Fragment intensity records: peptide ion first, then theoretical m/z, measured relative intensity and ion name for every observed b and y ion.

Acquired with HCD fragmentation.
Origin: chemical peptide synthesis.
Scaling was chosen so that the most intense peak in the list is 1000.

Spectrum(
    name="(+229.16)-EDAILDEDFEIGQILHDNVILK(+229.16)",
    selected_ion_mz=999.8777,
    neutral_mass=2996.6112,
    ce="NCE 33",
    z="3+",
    peak_list=[(359.2128,134,"b1"),(376.2757,1000,"y1"),(474.2397,516,"b2"),(489.3598,711,"y2"),(534.3242,876,"y7^2+"),(545.2769,165,"b3"),(590.8662,299,"y8^2+"),(602.4438,722,"y3"),(647.4082,278,"y9^2+"),(658.3609,495,"b4"),(701.5123,299,"y4"),(711.4375,155,"y10^2+"),(739.9482,423,"y11^2+"),(771.4450,474,"b5"),(796.4903,351,"y12^2+"),(815.5552,536,"y5"),(886.4719,608,"b6"),(930.5822,742,"y6"),(934.5458,320,"y14^2+"),(992.0593,165,"y15^2+"),(1015.5145,175,"b7"),(1034.5254,113,"b16^2+"),(1056.5806,206,"y16^2+"),(1067.6411,845,"y7"),(1092.0389,227,"b17^2+"),(1130.5415,608,"b8"),(1149.0604,134,"b18^2+"),(1180.7251,495,"y8"),(1198.5946,134,"b19^2+"),(1255.1366,175,"b20^2+"),(1262.6967,155,"y20^2+"),(1277.6099,196,"b9"),(1406.6525,381,"b10"),(1519.7366,103,"b11")]
)

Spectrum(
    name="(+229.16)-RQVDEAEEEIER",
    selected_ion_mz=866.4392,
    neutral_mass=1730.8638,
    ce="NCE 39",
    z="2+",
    peak_list=[(175.1190,1000,"y1"),(304.1616,110,"y2"),(386.2713,290,"b1"),(417.2456,290,"y3"),(464.7561,40,"b6^2+"),(514.3299,70,"b2"),(529.2774,210,"b7^2+"),(546.2882,240,"y4"),(593.7987,300,"b8^2+"),(613.3983,70,"b3"),(658.3200,470,"b9^2+"),(675.3308,190,"y5"),(714.8621,60,"b10^2+"),(728.4252,640,"b4"),(779.3834,110,"b11^2+"),(804.3734,40,"y6"),(875.4105,180,"y7"),(928.5049,30,"b6"),(1004.4531,380,"y8"),(1057.5476,100,"b7"),(1119.4800,50,"y9"),(1186.5901,60,"b8"),(1218.5485,50,"y10"),(1315.6327,90,"b9"),(1346.6071,80,"y11"),(1428.7168,10,"b10"),(1557.7594,50,"b11")]
)

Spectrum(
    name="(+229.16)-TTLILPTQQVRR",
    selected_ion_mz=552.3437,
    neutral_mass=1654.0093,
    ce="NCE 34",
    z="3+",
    peak_list=[(175.1190,520,"y1"),(279.6772,30,"y4^2+"),(331.2201,120,"y2"),(343.7065,50,"y5^2+"),(430.2885,50,"y3"),(432.2656,130,"b2"),(442.7567,460,"y7^2+"),(499.2987,150,"y8^2+"),(545.3496,850,"b3"),(555.8408,60,"y9^2+"),(558.3470,80,"y4"),(612.3828,50,"y10^2+"),(658.4337,1000,"b4"),(662.9066,140,"y11^2+"),(686.4056,40,"y5"),(740.9561,420,"b11^2+"),(771.5178,450,"b5"),(787.4533,70,"y6"),(884.5061,210,"y7")]
)

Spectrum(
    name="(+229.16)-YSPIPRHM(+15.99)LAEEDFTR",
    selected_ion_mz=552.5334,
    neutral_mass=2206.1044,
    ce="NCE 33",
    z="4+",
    peak_list=[(175.1190,137,"y1"),(269.6346,20,"y4^2+"),(276.1666,98,"y2"),(360.8766,78,"b7^3+"),(393.2336,78,"b1"),(409.8884,608,"b8^3+"),(423.2350,333,"y3"),(447.5831,255,"b9^3+"),(471.2621,118,"b10^3+"),(472.2818,98,"b6^2+"),(480.2656,1000,"b2"),(506.5770,20,"y12^3+"),(514.2763,78,"b11^3+"),(538.2620,333,"y4"),(540.8112,569,"b7^2+"),(557.2905,39,"b12^3+"),(614.3289,373,"b8^2+"),(667.3046,294,"y5"),(670.8710,118,"b9^2+"),(690.4024,98,"b4"),(706.3895,137,"b10^2+"),(759.3619,647,"y12^2+"),(770.9108,78,"b11^2+"),(796.3472,412,"y6"),(867.3843,177,"y7"),(980.4683,20,"y8")]
)

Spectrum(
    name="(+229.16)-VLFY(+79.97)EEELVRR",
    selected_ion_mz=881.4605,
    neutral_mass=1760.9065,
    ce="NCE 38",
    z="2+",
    peak_list=[(175.1190,820,"y1"),(329.2386,1000,"b1"),(331.2201,50,"y2"),(442.3227,600,"b2"),(543.3726,110,"y4"),(589.3911,290,"b3"),(672.4152,70,"y5"),(717.3448,60,"y10^2+"),(794.4047,110,"b10^2+"),(961.4634,120,"b5"),(1090.5060,120,"b6"),(1173.5300,50,"y8"),(1219.5486,180,"b7"),(1320.5984,70,"y9"),(1332.6326,70,"b8"),(1431.7010,90,"b9"),(1433.6825,100,"y10"),(1587.8021,100,"b10")]
)

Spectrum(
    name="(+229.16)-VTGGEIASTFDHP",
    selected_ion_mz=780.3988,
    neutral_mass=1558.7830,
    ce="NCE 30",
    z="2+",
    peak_list=[(116.0706,40,"y1"),(253.1295,210,"y2"),(329.2386,160,"b1"),(368.1565,60,"y3"),(430.2863,60,"b2"),(487.3078,20,"b3"),(515.2249,30,"y4"),(616.2725,20,"y5"),(673.3718,210,"b5"),(703.3046,20,"y6"),(722.8671,1000,"b12^2+"),(774.3417,30,"y7"),(786.4559,250,"b6"),(857.4930,300,"b7"),(944.5250,160,"b8"),(1045.5728,90,"b9"),(1192.6411,90,"b10"),(1231.5590,60,"y12"),(1307.6681,960,"b11")]
)

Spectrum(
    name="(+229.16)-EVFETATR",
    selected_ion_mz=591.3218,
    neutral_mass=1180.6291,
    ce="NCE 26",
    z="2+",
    peak_list=[(175.1190,650,"y1"),(276.1666,50,"y2"),(347.2037,40,"y3"),(359.2128,390,"b1"),(448.2514,930,"y4"),(458.2812,270,"b2"),(577.2940,80,"y5"),(605.3496,180,"b3"),(724.3624,260,"y6"),(734.3922,1000,"b4"),(823.4308,410,"y7"),(835.4399,310,"b5"),(906.4770,510,"b6"),(1007.5247,420,"b7")]
)

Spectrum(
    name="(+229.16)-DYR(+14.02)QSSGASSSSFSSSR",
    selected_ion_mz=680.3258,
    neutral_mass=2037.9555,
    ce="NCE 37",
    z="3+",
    peak_list=[(175.1190,380,"y1"),(262.1510,80,"y2"),(292.1454,10,"y5^2+"),(339.6923,160,"b3^2+"),(345.1971,840,"b1"),(349.1830,70,"y3"),(403.7216,50,"b4^2+"),(436.2150,200,"y4"),(447.2375,50,"b5^2+"),(490.7536,50,"b6^2+"),(508.2605,120,"b2"),(519.2643,80,"b7^2+"),(554.7828,130,"b8^2+"),(583.2834,190,"y5"),(598.2989,160,"b9^2+"),(641.8149,180,"b10^2+"),(670.3155,680,"y6"),(685.3309,280,"b11^2+"),(728.8469,460,"b12^2+"),(757.3475,250,"y7"),(802.3811,150,"b13^2+"),(844.3795,260,"y8"),(845.8972,140,"b14^2+"),(847.8901,1000,"y16^2+"),(889.4131,50,"b15^2+"),(931.4116,300,"y9"),(932.9292,100,"b16^2+"),(1002.4487,80,"y10"),(1059.4701,170,"y11"),(1146.5022,100,"y12"),(1233.5342,120,"y13"),(1361.5928,70,"y14"),(1456.6865,20,"b12")]
)

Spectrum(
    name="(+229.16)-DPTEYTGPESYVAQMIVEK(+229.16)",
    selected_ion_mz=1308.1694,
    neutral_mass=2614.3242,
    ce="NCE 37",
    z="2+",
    peak_list=[(345.1971,1000,"b1"),(376.2757,570,"y1"),(505.3183,400,"y2"),(543.2976,140,"b3"),(604.3867,340,"y3"),(672.3402,510,"b4"),(717.4708,230,"y4"),(835.4035,300,"b5"),(848.5113,210,"y5"),(936.4512,230,"b6"),(976.5699,150,"y6"),(993.4727,280,"b7"),(1047.6069,270,"y7"),(1146.6754,90,"y8"),(1219.5680,60,"b9"),(1306.6001,70,"b10"),(1469.6633,70,"b11"),(1622.8661,80,"y12")]
)

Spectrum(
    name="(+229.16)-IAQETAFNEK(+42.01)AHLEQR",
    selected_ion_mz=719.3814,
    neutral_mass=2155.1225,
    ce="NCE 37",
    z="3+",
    peak_list=[(175.1190,330,"y1"),(303.1775,740,"y2"),(341.6852,390,"y5^2+"),(343.2543,370,"b1"),(377.2037,80,"y6^2+"),(414.2914,450,"b2"),(432.2201,480,"y3"),(462.2565,160,"y7^2+"),(526.7778,60,"y8^2+"),(542.3500,640,"b3"),(545.3042,730,"y4"),(583.7993,70,"y9^2+"),(671.3926,770,"b4"),(682.3631,780,"y5"),(753.4002,1000,"y6"),(772.4402,710,"b5"),(843.4774,1000,"b6"),(923.5057,440,"y7"),(990.5458,320,"b7"),(1052.5483,280,"y8"),(1104.5887,150,"b8"),(1166.5913,390,"y9"),(1233.6312,300,"b9"),(1313.6597,190,"y10"),(1474.7739,80,"b11")]
)

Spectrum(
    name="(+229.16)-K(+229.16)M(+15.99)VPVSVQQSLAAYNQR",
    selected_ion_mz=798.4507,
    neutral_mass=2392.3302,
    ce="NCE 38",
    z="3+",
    peak_list=[(175.1190,569,"y1"),(294.2177,293,"b1^2+"),(303.1775,172,"y2"),(367.7354,569,"b2^2+"),(417.2205,155,"y3"),(417.2696,948,"b3^2+"),(465.7960,155,"b4^2+"),(515.3302,707,"b5^2+"),(558.8462,983,"b6^2+"),(580.2838,379,"y4"),(587.4281,448,"b1"),(608.3804,293,"b7^2+"),(651.3209,707,"y5"),(672.4097,345,"b8^2+"),(722.3580,1000,"y6"),(734.4635,138,"b2"),(736.4390,155,"b9^2+"),(779.9550,121,"b10^2+"),(833.5319,190,"b3"),(835.4421,517,"y7"),(872.0156,34,"b12^2+"),(922.4741,948,"y8"),(1029.6531,52,"b5"),(1050.5327,604,"y9"),(1116.6852,86,"b6"),(1178.5913,466,"y10"),(1215.7535,52,"b7"),(1277.6597,121,"y11"),(1364.6917,241,"y12"),(1463.7601,34,"y13"),(1560.8129,190,"y14")]
)

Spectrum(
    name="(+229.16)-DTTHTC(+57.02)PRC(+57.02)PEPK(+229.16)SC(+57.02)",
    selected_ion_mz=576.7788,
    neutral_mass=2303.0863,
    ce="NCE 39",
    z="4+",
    peak_list=[(179.0485,410,"y1"),(266.0805,290,"y2"),(342.6794,340,"b4^2+"),(345.1971,310,"b1"),(360.6992,100,"y4^2+"),(393.2032,280,"b5^2+"),(400.1994,50,"b8^3+"),(446.2448,340,"b2"),(453.5429,130,"b9^3+"),(473.2185,110,"b6^2+"),(485.8939,50,"b10^3+"),(528.9081,210,"b11^3+"),(547.2925,1000,"b3"),(553.7622,20,"y7^2+"),(561.2590,40,"b12^3+"),(586.6076,40,"y12^3+"),(599.7955,90,"b8^2+"),(623.3384,180,"y3"),(631.8128,20,"y8^2+"),(679.8108,120,"b9^2+"),(680.3392,890,"y9^2+"),(684.3514,150,"b4"),(709.3557,50,"b14^3+"),(720.3912,840,"y4"),(760.3545,400,"y10^2+"),(785.3991,30,"b5"),(792.8585,210,"b11^2+"),(810.8784,630,"y11^2+"),(849.4338,30,"y5"),(879.4078,60,"y12^2+"),(945.4297,30,"b6"),(946.4865,100,"y6"),(1106.5172,30,"y7")]
)